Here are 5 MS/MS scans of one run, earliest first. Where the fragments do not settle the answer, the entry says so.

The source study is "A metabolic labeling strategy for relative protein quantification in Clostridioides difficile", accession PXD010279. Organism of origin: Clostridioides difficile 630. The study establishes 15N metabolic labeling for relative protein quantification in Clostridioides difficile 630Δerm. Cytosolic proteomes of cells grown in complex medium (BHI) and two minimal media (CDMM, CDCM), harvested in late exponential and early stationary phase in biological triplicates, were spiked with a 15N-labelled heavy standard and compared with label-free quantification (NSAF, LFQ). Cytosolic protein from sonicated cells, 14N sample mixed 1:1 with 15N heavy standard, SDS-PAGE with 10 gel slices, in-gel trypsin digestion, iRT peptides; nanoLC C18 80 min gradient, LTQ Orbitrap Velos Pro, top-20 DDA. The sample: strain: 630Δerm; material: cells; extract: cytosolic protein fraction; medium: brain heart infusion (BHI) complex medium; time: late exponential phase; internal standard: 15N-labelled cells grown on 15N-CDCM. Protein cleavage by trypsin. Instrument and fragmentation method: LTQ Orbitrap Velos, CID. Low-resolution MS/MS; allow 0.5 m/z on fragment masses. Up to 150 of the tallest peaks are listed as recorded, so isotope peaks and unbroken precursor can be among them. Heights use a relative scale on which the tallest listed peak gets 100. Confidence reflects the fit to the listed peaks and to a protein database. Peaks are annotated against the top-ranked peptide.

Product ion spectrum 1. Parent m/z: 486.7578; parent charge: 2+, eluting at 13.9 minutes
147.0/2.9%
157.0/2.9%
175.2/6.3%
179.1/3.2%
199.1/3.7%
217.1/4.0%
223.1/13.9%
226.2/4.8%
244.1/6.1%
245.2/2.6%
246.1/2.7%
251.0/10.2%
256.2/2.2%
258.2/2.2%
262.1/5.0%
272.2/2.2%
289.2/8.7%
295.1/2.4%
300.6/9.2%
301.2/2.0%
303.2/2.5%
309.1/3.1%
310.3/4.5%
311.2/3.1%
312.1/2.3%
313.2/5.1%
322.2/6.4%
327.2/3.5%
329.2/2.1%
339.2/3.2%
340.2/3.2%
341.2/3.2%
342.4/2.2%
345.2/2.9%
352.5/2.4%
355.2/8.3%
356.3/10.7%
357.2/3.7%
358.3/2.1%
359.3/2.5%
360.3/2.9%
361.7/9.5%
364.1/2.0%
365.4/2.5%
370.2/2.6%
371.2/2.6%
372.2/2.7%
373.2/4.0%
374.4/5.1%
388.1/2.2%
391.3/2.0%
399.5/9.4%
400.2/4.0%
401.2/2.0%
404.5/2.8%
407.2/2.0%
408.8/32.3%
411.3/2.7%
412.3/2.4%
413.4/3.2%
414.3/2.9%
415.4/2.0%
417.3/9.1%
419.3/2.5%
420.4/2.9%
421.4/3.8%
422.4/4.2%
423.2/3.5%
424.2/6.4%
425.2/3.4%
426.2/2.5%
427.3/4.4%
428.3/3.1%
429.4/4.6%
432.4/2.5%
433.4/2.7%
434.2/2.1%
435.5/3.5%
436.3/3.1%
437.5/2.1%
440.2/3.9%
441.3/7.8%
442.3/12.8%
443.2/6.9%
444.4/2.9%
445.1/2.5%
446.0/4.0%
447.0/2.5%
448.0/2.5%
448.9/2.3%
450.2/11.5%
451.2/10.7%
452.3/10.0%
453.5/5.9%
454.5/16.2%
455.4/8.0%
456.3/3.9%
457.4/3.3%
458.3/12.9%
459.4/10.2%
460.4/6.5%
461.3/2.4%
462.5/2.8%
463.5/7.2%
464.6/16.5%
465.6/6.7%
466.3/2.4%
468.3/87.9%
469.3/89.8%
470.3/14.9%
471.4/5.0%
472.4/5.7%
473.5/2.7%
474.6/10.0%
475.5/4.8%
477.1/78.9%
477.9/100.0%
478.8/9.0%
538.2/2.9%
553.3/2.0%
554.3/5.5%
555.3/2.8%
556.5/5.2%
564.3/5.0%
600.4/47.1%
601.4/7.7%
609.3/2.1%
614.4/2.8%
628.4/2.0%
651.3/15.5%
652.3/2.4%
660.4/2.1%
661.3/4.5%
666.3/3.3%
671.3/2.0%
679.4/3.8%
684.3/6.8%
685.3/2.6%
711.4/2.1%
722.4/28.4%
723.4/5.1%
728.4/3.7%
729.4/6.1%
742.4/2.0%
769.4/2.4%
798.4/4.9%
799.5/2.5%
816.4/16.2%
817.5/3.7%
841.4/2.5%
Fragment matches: 175.2 [y1 +R], 303.2 [y2 +K], 374.4 [y3 +A], 600.4 [y5 +PE], 729.4 [y6 +E], 816.4 [y7 +S], 408.8 [y7++], 458.3 [y8++ +V], 244.1 [b3 +GVS], 373.2 [b4 +E], 226.2 [b3-H2O], 355.2 [b4-H2O], 442.3 [a5], 356.3 [y3-H2O or y6-H2O++], 477.9 [parent-H2O++], 601.4 [y5 isotope], 817.5 [y7 isotope]
Possible identities:
1. GVSEPEAKR (90%)
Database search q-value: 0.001; Species: Clostridioides difficile

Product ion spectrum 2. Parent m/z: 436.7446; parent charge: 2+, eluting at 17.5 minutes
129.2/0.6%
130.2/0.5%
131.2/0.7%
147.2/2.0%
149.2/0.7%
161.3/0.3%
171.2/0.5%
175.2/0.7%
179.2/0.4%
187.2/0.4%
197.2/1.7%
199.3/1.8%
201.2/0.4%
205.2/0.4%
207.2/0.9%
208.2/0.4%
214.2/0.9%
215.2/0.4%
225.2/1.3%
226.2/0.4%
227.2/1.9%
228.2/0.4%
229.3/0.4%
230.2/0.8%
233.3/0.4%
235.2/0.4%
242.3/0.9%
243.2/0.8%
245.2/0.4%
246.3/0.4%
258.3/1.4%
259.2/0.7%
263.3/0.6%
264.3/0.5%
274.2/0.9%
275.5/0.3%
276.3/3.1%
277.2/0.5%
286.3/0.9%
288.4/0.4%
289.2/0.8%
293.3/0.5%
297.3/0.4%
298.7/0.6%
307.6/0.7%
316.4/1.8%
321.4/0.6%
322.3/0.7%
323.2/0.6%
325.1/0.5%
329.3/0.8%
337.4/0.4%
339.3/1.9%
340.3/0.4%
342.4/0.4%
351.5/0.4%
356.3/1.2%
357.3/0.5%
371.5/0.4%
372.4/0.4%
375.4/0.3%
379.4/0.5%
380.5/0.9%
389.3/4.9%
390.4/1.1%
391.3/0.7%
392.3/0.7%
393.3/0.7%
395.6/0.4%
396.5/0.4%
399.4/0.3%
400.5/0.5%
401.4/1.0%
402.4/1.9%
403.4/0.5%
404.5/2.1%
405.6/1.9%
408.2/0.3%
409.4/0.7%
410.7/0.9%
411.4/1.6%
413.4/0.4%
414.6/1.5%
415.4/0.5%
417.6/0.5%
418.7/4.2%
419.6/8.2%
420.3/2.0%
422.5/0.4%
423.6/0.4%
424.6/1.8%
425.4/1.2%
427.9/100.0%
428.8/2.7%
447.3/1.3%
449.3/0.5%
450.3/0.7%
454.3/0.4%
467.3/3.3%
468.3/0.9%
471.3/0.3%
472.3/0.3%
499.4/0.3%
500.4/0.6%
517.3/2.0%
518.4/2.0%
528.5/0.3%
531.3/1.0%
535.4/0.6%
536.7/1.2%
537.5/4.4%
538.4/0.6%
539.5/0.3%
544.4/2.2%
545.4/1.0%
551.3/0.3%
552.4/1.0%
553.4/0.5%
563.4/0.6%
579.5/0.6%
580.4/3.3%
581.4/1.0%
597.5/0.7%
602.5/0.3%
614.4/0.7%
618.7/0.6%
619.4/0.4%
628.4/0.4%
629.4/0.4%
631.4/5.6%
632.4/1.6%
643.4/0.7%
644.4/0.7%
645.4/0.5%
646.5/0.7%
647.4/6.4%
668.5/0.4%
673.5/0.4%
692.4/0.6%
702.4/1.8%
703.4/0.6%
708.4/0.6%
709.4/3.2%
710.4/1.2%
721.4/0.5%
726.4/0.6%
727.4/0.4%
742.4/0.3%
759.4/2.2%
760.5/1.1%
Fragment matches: 147.2 [y1 +K], 276.3 [y2 +E], 389.3 [y3 +I], 517.3 [y4 +Q], 631.4 [y5 +N], 467.3 [b4-NH3], 580.4 [b5-NH3], 709.4 [b6-NH3], 427.9 [parent-H2O++], 390.4 [y3 isotope], 468.3 [b4-NH3 isotope], 581.4 [b5-NH3 isotope], 632.4 [y5 isotope], 710.4 [b6-NH3 isotope]
Possible identities:
1. QINQIEK (85%)
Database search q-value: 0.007; Species: Clostridioides difficile

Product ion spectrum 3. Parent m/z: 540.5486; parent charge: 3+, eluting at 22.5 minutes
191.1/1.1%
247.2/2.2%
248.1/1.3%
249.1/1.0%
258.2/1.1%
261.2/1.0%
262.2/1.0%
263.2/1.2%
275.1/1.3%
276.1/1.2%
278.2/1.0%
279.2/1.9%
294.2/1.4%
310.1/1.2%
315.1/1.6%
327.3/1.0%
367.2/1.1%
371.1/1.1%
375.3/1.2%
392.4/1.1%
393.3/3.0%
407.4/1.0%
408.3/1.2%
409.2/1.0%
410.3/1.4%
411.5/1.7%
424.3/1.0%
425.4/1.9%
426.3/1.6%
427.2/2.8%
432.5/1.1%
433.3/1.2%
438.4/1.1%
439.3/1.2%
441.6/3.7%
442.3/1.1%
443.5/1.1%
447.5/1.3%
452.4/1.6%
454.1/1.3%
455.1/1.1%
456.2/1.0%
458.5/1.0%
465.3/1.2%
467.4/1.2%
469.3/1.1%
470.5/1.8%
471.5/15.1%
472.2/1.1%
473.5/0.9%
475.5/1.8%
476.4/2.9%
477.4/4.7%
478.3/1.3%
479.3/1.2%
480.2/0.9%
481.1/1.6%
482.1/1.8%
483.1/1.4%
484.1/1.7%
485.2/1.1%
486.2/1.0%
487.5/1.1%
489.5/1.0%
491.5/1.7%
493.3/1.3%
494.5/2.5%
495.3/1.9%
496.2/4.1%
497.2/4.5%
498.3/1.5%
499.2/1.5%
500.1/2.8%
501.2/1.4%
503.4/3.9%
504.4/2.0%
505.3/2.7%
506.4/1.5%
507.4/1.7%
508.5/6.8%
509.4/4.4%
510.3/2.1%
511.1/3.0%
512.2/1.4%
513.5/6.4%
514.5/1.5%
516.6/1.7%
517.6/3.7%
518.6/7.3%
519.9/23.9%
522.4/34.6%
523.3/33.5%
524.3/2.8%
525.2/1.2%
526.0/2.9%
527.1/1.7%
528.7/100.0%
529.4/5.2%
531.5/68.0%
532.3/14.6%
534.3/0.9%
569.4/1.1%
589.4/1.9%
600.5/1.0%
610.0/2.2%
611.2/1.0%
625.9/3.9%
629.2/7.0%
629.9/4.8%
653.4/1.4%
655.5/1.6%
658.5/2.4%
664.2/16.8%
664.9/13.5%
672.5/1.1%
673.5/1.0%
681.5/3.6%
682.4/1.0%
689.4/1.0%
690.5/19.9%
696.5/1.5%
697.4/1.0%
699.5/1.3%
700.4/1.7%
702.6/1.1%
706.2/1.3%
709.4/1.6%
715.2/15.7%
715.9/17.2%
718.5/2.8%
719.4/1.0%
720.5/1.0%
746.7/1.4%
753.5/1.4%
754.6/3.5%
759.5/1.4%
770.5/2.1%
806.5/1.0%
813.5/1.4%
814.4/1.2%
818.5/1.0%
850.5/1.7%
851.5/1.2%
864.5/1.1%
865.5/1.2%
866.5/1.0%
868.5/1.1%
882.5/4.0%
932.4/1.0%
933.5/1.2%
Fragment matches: -
Possible identities: no confident match

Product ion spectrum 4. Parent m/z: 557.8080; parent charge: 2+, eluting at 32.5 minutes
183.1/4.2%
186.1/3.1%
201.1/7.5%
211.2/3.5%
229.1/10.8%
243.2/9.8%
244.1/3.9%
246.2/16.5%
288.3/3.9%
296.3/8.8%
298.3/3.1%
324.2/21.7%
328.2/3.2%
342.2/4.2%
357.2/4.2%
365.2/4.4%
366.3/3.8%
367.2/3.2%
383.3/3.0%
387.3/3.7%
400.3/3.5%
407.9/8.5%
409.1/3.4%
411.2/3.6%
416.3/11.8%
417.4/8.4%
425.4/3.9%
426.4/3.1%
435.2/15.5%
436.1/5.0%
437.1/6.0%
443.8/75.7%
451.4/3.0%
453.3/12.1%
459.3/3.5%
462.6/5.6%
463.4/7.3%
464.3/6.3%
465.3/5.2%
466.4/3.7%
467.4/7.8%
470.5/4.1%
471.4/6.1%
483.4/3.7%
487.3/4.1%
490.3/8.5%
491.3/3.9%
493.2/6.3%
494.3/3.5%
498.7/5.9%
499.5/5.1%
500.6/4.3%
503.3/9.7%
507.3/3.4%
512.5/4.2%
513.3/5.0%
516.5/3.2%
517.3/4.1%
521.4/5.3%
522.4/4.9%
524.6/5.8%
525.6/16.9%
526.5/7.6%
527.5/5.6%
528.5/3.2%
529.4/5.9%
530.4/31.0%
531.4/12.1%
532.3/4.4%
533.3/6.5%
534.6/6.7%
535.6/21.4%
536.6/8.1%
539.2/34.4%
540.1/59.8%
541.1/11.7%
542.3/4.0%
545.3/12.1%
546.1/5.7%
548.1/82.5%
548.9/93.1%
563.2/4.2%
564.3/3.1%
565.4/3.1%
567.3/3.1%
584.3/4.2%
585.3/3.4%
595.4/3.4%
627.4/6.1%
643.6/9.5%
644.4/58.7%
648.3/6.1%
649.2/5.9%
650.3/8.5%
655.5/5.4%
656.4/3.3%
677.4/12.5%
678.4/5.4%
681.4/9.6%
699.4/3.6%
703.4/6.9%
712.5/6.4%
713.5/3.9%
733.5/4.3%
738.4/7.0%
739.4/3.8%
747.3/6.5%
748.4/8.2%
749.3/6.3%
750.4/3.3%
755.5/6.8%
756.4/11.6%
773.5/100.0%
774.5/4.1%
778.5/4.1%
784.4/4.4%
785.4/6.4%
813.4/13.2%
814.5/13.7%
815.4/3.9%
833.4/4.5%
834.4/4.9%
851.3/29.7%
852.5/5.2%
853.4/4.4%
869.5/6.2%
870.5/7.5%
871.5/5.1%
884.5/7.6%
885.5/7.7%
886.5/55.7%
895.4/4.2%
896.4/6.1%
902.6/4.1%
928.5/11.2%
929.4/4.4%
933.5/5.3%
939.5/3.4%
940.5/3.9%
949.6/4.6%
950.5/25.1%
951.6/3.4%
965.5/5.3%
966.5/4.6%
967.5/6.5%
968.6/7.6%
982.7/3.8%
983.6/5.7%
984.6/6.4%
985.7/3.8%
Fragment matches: 246.2 [y2 +VK], 416.3 [y4 +GI], 530.4 [y5 +N], 644.4 [y6 +N], 773.5 [y7 +E], 886.5 [y8 +I], 443.8 [y8++], 229.1 [b2 +EV], 342.2 [b3 +I], 699.4 [b6 +ENN], 756.4 [b7 +G], 755.5 [y7-H2O], 211.2 [b2-H2O], 324.2 [b3-H2O], 453.3 [b4-H2O], 567.3 [b5-H2O], 681.4 [b6-H2O], 738.4 [b7-H2O], 950.5 [b9-H2O], 548.9 [parent-H2O++], 531.4 [y5 isotope], 774.5 [y7 isotope]
Possible identities:
1. EVIENNGIVK (99%)
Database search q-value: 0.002; Species: Clostridioides difficile

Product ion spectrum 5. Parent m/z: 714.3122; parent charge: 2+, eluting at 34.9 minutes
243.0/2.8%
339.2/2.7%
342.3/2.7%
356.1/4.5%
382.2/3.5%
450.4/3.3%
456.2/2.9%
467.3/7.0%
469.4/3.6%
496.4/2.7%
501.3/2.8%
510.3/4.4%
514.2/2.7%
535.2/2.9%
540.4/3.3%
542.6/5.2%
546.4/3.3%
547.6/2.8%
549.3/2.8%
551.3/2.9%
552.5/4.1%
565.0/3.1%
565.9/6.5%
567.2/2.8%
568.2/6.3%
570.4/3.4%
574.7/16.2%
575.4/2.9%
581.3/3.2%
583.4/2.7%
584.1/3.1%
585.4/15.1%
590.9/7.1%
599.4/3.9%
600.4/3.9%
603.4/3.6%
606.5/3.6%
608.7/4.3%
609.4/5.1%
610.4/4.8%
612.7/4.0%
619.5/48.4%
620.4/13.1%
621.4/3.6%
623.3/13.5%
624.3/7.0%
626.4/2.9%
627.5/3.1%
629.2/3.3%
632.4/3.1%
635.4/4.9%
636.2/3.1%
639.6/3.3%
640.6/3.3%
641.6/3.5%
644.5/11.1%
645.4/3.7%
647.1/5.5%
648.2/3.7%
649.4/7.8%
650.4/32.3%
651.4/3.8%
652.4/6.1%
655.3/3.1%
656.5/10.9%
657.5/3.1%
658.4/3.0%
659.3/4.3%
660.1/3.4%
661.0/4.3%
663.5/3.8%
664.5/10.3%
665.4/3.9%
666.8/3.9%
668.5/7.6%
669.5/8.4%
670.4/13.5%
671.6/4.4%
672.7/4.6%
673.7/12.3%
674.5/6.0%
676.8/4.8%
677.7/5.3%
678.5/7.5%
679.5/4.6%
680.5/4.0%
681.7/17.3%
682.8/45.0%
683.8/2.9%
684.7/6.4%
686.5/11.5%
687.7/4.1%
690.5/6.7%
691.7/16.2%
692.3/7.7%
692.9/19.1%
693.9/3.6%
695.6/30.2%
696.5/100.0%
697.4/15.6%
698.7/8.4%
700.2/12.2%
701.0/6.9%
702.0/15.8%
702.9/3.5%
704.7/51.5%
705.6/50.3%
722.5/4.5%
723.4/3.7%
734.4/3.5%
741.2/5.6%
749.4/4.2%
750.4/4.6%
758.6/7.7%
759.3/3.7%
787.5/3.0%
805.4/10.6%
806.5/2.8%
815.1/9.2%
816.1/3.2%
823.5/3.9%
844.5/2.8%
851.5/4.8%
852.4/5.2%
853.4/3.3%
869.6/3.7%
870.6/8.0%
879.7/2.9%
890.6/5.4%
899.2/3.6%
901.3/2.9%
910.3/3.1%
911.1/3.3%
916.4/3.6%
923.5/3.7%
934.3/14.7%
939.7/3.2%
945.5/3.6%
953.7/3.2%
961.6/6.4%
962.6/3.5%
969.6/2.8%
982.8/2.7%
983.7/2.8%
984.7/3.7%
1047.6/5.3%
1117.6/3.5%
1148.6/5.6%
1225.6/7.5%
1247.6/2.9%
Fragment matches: -
Possible identities: unidentified